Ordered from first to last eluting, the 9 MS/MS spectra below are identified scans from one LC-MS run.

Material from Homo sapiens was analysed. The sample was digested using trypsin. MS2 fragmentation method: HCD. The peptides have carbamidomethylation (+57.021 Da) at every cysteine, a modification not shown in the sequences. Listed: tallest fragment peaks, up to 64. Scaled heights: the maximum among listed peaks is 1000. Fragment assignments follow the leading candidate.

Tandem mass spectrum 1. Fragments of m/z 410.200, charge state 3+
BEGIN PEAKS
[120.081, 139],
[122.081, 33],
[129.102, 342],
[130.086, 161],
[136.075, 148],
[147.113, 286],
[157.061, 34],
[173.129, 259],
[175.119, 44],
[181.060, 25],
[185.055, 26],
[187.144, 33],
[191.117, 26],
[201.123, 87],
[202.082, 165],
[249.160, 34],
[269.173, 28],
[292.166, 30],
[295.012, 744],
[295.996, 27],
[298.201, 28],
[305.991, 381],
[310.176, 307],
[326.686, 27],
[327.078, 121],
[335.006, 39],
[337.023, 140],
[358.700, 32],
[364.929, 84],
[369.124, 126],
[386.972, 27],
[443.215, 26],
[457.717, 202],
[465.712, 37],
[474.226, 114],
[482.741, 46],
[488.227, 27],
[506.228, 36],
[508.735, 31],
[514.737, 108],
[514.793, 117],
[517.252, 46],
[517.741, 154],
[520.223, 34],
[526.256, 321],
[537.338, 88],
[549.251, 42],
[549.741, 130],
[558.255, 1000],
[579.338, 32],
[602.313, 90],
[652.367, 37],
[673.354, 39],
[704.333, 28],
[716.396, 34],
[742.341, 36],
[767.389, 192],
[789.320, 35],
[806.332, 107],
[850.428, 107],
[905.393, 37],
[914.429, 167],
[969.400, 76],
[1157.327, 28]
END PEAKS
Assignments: y1-H2O 129.102, y1-NH3 130.086, imm(Y) 136.075, y1 147.113, a2 173.129, b2 201.123, internal SN 202.082, y4++ 269.173, y2-H2O 292.166, y2 310.176, y5++ 326.686, y7++ 457.717, y8-CH4SO++ 482.741, y8-NH3++ 506.228, y8++ 514.737, y9-CH4SO++ 526.256, y4 537.338, y9-H2O++ 549.251, y9-NH3++ 549.741, y9++ 558.255, y5 652.367, y6 767.389, y7-CH4SO 850.428, y7 914.429
Potential peptides:
1. ISNM(+15.99)DDKVYK, firm
Share of listed intensity explained: 57%
Bonds covered: 8 of 9
Organism: Homo sapiens
Neutral mass: 1227.578 Da

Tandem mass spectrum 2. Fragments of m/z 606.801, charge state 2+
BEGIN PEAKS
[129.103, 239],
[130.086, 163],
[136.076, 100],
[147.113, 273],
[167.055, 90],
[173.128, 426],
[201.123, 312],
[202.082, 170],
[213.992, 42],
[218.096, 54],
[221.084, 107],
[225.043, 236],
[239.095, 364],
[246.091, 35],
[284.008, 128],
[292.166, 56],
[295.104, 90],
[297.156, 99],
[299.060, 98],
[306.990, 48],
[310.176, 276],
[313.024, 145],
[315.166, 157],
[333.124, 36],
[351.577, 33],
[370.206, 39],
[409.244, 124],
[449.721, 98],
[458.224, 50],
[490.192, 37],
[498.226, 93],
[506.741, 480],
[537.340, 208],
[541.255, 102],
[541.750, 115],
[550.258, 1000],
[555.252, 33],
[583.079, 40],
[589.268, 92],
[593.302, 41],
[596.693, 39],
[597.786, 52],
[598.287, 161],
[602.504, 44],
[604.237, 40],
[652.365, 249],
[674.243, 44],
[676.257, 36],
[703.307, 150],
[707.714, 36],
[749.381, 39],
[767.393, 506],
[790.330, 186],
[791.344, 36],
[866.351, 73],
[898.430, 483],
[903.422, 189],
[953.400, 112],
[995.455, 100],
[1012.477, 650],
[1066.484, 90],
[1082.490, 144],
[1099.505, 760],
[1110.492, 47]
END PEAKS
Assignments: y1-H2O 129.103, y1-NH3 130.086, imm(Y) 136.076, y1 147.113, a2 173.128, b2 201.123, internal SN 202.082, internal NM-CO 218.096, internal NM 246.091, y2-H2O 292.166, b3-H2O 297.156, y2 310.176, b3 315.166, internal SNM 333.124, y3 409.244, y7++ 449.721, internal DDKV 458.224, internal MDDK 490.192, y8-NH3++ 498.226, y8++ 506.741, y4 537.340, y9-H2O++ 541.255, y9-NH3++ 541.750, y9++ 550.258, p-NH3++ 598.287, y5 652.365, b6 676.257, y6-H2O 749.381, y6 767.393, y7 898.430, b8 903.422, y8-NH3 995.455, y8 1012.477, b9 1066.484, y9-NH3 1082.490, y9 1099.505
Potential peptides:
1. ISNMDDKVYK, firm
Share of listed intensity explained: 77%
Bonds covered: 9 of 9
Organism: Homo sapiens
Neutral mass: 1211.587 Da

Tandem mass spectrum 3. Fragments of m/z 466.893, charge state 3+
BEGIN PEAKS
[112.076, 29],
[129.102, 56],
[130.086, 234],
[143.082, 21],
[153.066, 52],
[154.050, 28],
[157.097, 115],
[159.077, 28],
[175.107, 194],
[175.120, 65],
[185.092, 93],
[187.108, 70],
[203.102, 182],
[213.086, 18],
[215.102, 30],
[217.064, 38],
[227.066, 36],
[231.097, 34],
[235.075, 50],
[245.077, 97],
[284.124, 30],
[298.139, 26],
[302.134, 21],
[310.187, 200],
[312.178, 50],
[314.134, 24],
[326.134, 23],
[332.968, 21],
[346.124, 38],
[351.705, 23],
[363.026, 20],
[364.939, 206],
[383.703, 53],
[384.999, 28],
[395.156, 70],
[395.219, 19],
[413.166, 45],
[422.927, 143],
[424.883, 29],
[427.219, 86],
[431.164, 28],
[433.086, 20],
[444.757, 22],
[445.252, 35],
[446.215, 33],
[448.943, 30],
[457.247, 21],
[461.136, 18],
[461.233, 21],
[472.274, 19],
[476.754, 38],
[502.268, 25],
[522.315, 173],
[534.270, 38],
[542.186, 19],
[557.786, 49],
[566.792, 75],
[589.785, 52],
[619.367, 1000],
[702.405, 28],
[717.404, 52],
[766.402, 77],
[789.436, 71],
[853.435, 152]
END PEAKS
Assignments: a2 175.107, y1 175.120, b2-H2O 185.092, internal VS 187.108, b2 203.102, internal TE-H2O 213.086, internal DV 215.102, internal SM(+15.99)-H2O 217.064, internal ED-H2O 227.066, internal TE 231.097, internal SM(+15.99) 235.075, internal ED 245.077, internal DVS-H2O 284.124, internal DVS 302.134, y5++ 310.187, y2 312.178, b3-H2O 314.134, internal TED 346.124, y6-CH4SO++ 351.705, y6++ 383.703, y7-CH4SO++ 395.219, y7++ 427.219, y8-CH4SO++ 444.757, internal PPLH 445.252, y8++ 476.754, y9-CH4SO++ 502.268, y4 522.315, y9++ 534.270, y10-H2O++ 589.785, y5 619.367, y6-CH4SO 702.405, y6 766.402, y7-CH4SO 789.436, y7 853.435
Potential peptides:
1. TTEDVSM(+15.99)PPLHR, firm
Share of listed intensity explained: 67%
Bonds covered: 9 of 11
Organism: Homo sapiens
Neutral mass: 1397.657 Da

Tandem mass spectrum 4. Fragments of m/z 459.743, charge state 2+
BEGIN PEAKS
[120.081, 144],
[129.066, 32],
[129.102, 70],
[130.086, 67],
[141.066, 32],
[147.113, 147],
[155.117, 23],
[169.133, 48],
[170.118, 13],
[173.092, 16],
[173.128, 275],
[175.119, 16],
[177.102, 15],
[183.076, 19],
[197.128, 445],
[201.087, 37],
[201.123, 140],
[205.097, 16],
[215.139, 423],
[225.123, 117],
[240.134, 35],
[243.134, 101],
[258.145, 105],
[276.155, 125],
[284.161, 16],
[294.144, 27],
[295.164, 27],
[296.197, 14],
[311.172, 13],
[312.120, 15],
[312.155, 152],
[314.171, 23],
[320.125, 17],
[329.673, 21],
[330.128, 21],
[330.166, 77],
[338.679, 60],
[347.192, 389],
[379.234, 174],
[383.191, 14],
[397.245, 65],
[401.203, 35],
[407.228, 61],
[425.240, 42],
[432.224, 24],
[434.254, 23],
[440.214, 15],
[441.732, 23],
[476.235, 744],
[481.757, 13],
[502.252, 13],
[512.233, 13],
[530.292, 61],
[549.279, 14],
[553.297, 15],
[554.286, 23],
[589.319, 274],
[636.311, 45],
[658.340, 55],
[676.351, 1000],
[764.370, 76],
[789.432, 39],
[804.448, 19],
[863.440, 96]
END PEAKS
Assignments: y1-H2O 129.102, y1-NH3 130.086, y1 147.113, internal EA-CO 173.092, internal LS-CO 173.128, internal EA-H2O 183.076, internal EA 201.087, internal LS 201.123, a2 215.139, b2-H2O 225.123, b2 243.134, y2-H2O 258.145, y2 276.155, y5++ 295.164, internal EAE-H2O 312.120, b3-H2O 312.155, internal LEA 314.171, y6-H2O++ 329.673, internal EAE 330.128, b3 330.166, y6++ 338.679, y3 347.192, internal SLEA 401.203, b4-H2O 425.240, y4 476.235, b5-H2O 554.286, y5 589.319, y6-H2O 658.340, y6 676.351, y7 789.432
Potential peptides:
1. ELSLEAEK, firm
Share of listed intensity explained: 73%
Bonds covered: 7 of 7
Organism: Homo sapiens
Neutral mass: 917.471 Da

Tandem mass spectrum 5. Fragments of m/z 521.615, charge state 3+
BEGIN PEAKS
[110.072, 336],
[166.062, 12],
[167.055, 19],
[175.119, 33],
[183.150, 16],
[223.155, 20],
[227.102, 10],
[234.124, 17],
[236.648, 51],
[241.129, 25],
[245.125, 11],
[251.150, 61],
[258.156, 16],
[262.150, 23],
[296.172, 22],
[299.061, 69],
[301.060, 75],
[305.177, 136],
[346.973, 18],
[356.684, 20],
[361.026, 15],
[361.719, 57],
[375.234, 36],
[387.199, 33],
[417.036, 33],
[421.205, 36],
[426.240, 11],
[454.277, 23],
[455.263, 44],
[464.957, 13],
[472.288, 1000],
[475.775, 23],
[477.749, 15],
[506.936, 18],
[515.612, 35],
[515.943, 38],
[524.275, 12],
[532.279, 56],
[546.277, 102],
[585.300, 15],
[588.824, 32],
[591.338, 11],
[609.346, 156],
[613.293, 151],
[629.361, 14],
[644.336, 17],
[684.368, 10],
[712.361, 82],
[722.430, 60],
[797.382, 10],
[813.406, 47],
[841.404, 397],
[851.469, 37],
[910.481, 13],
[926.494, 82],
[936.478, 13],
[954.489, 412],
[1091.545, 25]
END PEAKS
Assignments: imm(H) 110.072, y1 175.119, internal LH-CO 223.155, internal EP 227.102, y4++ 236.648, b2-NH3 241.129, y2-NH3 245.125, internal LH 251.150, b2 258.156, y2 262.150, y5-H2O++ 296.172, y5++ 305.177, b6++ 356.684, y6++ 361.719, y3 375.234, b3 387.199, b7++ 421.205, y7++ 426.240, y4-H2O 454.277, y4-NH3 455.263, y4 472.288, y8++ 475.775, b8++ 477.749, p-H2O+++ 515.612, p-NH3+++ 515.943, b9++ 546.277, a5 585.300, y10++ 588.824, y5-H2O 591.338, y5 609.346, b5 613.293, y11-H2O++ 644.336, a6 684.368, b6 712.361, y6 722.430, a7 813.406, b7 841.404, y7 851.469, a8 926.494, b8-H2O 936.478, b8 954.489, b9 1091.545
Potential peptides:
1. TREPEVELHPLSR, firm
Share of listed intensity explained: 90%
Bonds covered: 10 of 12
Organism: Homo sapiens
Neutral mass: 1561.823 Da

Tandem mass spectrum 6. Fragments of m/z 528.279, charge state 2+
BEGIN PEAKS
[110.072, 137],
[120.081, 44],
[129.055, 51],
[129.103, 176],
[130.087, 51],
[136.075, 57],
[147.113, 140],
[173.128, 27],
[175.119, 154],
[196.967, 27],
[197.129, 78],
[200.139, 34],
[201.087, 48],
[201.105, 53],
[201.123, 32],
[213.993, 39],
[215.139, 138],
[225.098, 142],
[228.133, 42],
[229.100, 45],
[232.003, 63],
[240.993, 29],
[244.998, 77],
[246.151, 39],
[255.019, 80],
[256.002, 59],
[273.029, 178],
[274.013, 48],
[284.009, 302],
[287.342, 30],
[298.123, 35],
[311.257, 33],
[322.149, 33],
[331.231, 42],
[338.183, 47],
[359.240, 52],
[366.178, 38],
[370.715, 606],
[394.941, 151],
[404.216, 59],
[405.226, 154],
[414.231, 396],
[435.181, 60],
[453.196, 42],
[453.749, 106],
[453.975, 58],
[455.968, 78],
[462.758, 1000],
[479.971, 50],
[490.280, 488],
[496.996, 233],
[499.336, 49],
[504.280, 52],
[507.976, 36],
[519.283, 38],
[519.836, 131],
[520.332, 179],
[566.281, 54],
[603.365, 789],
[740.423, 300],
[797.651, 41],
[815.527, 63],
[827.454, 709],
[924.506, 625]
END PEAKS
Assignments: imm(H) 110.072, y1 175.119, a2 201.105, internal SH 225.098, b2 229.100, b3-H2O 298.123, internal PSH 322.149, internal SHL 338.183, y3 359.240, y6++ 370.715, y7-H2O++ 405.226, y7++ 414.231, b4-H2O 435.181, b4 453.196, y8-H2O++ 453.749, y8++ 462.758, y4 490.280, b5 566.281, y5 603.365, y6 740.423, y7 827.454, y8 924.506
Potential peptides:
1. MPSHLMLAR, firm
Share of listed intensity explained: 65%
Bonds covered: 7 of 8
Organism: Homo sapiens
Neutral mass: 1054.543 Da

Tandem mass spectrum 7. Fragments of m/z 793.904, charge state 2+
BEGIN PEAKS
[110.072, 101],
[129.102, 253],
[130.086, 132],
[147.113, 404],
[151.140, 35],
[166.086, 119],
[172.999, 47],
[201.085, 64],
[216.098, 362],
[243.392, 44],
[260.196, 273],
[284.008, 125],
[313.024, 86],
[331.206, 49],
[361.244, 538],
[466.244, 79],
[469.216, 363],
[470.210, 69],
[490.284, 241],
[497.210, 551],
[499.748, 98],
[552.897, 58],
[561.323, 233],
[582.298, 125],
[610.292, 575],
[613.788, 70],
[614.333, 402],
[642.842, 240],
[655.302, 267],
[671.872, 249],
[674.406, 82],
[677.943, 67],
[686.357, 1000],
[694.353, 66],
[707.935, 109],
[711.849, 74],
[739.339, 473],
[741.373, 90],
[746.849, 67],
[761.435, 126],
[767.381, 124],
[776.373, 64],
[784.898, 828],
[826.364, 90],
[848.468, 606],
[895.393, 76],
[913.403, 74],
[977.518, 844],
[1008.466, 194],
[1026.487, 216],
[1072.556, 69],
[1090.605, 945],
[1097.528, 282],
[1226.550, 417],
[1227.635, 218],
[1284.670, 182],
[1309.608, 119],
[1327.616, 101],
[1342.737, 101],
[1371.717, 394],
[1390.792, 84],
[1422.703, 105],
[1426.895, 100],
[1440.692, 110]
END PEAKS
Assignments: imm(H) 110.072, y1-H2O 129.102, y1-NH3 130.086, y1 147.113, internal AE 201.085, b2 216.098, y2 260.196, y3 361.244, a5 469.216, y4 490.284, b5 497.210, y5 561.323, a6 582.298, b6 610.292, b12++ 613.788, y11++ 614.333, y12++ 642.842, b13-H2O++ 655.302, y6 674.406, y13++ 686.357, b14-H2O++ 711.849, b7 739.339, y14-H2O++ 741.373, y7 761.435, p-H2O++ 784.898, b8 826.364, y8 848.468, b9-H2O 895.393, b9 913.403, y9 977.518, b10-H2O 1008.466, b10 1026.487, y10 1090.605, b11 1097.528, b12 1226.550, y11 1227.635, y12 1284.670, b13-H2O 1309.608, b13 1327.616, y13 1371.717, b14-H2O 1422.703, b14 1440.692
Potential peptides:
1. SQSGHLESSIAETLK, firm
Share of listed intensity explained: 87%
Bonds covered: 13 of 14
Organism: Homo sapiens
Neutral mass: 1585.793 Da

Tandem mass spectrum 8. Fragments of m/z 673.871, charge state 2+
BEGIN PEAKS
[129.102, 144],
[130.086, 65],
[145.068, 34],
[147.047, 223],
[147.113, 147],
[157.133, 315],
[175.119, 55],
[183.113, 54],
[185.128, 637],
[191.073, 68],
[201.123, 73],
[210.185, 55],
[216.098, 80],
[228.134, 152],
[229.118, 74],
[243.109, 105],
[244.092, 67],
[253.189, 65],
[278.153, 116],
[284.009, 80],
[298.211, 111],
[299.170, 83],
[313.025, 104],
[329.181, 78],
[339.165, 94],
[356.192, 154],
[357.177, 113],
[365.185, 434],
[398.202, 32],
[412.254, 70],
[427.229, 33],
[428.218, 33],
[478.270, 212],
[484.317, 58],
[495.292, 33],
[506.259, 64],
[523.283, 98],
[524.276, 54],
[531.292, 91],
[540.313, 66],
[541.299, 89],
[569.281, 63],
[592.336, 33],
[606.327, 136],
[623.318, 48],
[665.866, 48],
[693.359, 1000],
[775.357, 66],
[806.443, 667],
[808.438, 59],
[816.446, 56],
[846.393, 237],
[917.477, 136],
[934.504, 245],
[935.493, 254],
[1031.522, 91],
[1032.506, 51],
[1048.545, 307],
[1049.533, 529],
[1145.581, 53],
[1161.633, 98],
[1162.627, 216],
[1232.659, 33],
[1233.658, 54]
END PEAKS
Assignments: y1-H2O 129.102, y1-NH3 130.086, y1 147.113, a2 157.133, internal IS-H2O 183.113, b2 185.128, internal IS 201.123, internal SQ 216.098, internal LN 228.134, internal NQ(+0.98) 244.092, y2 278.153, b3 298.211, internal ALN 299.170, internal ISQ 329.181, internal LNQ(+0.98) 357.177, y3 365.185, b4 412.254, y4 478.270, b5-H2O 523.283, b5-NH3 524.276, b5 541.299, y5 606.327, y6 693.359, y7 806.443, y8-H2O 917.477, y8 935.493, y9-H2O 1031.522, y9-NH3 1032.506, y9 1049.533, y10-NH3 1145.581, y11 1233.658
Potential peptides:
1. LALNQ(+0.98)ISQISMK, good
2. LALN(+0.98)QISQISMK, speculative
The fragments leave the site open.
Share of listed intensity explained: 67%
Bonds covered: 11 of 11
Organism: Homo sapiens
Neutral mass: 1345.727 Da

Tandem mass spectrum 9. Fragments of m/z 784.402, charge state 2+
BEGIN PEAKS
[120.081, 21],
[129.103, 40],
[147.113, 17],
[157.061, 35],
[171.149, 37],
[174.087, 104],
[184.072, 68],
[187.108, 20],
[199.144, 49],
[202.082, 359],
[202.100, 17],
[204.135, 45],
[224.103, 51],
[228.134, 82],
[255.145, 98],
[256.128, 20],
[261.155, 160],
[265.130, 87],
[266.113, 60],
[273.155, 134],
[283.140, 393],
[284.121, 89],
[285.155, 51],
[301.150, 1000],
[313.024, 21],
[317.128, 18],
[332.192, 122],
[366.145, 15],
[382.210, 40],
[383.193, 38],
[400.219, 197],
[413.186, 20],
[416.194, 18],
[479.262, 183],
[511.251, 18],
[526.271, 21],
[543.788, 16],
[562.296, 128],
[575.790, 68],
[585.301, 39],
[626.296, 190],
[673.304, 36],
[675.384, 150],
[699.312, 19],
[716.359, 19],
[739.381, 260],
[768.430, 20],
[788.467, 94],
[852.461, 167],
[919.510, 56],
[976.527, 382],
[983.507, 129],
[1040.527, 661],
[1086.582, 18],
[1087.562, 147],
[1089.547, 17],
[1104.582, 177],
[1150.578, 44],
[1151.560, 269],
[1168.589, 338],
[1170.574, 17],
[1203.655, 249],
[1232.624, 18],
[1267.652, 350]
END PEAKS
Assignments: imm(F) 120.081, y1-H2O 129.103, y1 147.113, internal VV-CO 171.149, a2 174.087, b2-H2O 184.072, y2-NH3 187.108, internal VV 199.144, b2 202.082, y2 204.135, internal VQ 228.134, y3 261.155, a3 273.155, b3-H2O 283.140, b3-NH3 284.121, internal VQG 285.155, b3 301.150, internal QGM 317.128, y4 332.192, internal M(+15.99)FA 366.145, b4-H2O 382.210, b4-NH3 383.193, b4 400.219, internal VQGM 416.194, y5 479.262, b5-NH3 511.251, y6-CH4SO 562.296, b6 585.301, y6 626.296, y7-CH4SO 675.384, b7-NH3 699.312, y7 739.381, y8-CH4SO 788.467, y8 852.461, y9-CH4SO 919.510, y10-CH4SO 976.527, y9 983.507, y10 1040.527, b10 1089.547, y11-CH4SO 1104.582, y11-NH3 1151.560, y11 1168.589, y12-CH4SO 1203.655, y12 1267.652
Potential peptides:
1. NSVVQGMILM(+15.99)FAGGK, firm
Share of listed intensity explained: 89%
Bonds covered: 13 of 14
Organism: Homo sapiens
Neutral mass: 1566.789 Da